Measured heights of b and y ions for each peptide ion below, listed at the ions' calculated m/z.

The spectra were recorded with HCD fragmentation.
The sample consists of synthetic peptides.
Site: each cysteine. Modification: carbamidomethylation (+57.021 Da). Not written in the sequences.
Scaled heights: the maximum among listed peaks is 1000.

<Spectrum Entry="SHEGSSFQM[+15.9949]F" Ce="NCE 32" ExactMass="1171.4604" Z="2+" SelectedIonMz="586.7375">
<Mz>166.086 225.098 313.122 354.141 366.651 411.162 430.680 498.194 504.198 585.226 732.295 860.353 1007.389</Mz>
<rel>340 920 830 410 170 170 190 190 220 490 590 1000 90</rel>
<assignment>"y1" "b2" "y2" "b3" "b7^2" "b4" "b8^2" "b5" "b9^2" "b6" "b7" "b8" "b9"</assignment>
</Spectrum>

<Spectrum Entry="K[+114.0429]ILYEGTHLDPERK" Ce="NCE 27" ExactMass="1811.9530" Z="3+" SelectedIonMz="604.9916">
<Mz>147.113 303.214 356.229 447.743 469.313 498.267 526.778 528.777 529.309 591.299 632.377 642.833 644.336 672.831 729.373 755.880 757.420 761.419 785.915 894.479 919.488 1052.548 1181.591</Mz>
<rel>20 20 140 80 80 10 80 70 300 90 10 120 120 320 1000 20 90 20 140 20 40 20 10</rel>
<assignment>"y1" "y2" "b2" "y7^2" "b3" "y8^2" "y9^2" "b8^2" "y4" "y10^2" "b4" "b10^2" "y5" "y11^2" "y12^2" "b12^2" "y6" "b5" "y13^2" "y7" "b7" "y9" "y10"</assignment>
</Spectrum>

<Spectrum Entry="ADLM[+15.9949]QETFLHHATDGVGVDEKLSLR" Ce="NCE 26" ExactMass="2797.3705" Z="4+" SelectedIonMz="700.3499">
<Mz>175.119 187.071 300.155 373.232 375.235 430.745 447.191 488.319 508.790 532.950 578.636 586.835 616.331 616.414 665.353 670.309 694.873 699.036 728.328 730.391 742.050 784.736 798.921 833.748 860.484 867.450 871.443 891.909 909.785 920.420 1016.573 1027.468</Mz>
<rel>111 167 500 389 167 222 333 389 111 278 167 167 56 167 278 111 222 444 111 333 833 1000 278 833 278 56 333 111 56 111 222 222</rel>
<assignment>"y1" "b2" "b3" "y6^2" "y3" "y7^2" "b4" "y4" "y9^2" "y15^3" "y16^3" "y11^2" "y17^3" "y5" "y18^3" "b11^2" "y13^2" "y19^3" "b20^3" "y14^2" "y20^3" "y21^3" "y15^2" "y22^3" "y7" "y16^2" "y23^3" "b16^2" "y24^3" "b17^2" "y9" "b19^2"</assignment>
</Spectrum>

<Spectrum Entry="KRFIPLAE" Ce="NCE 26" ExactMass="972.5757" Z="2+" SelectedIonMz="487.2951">
<Mz>148.060 219.098 321.708 332.182 378.250 413.769 429.234 432.272 542.318 545.356 642.409 755.493 826.530 845.488</Mz>
<rel>480 710 120 20 430 1000 330 20 10 490 50 790 460 10</rel>
<assignment>"y1" "y2" "b5^2" "y3" "b6^2" "b7^2" "y4" "b3" "y5" "b4" "b5" "b6" "b7" "y7"</assignment>
</Spectrum>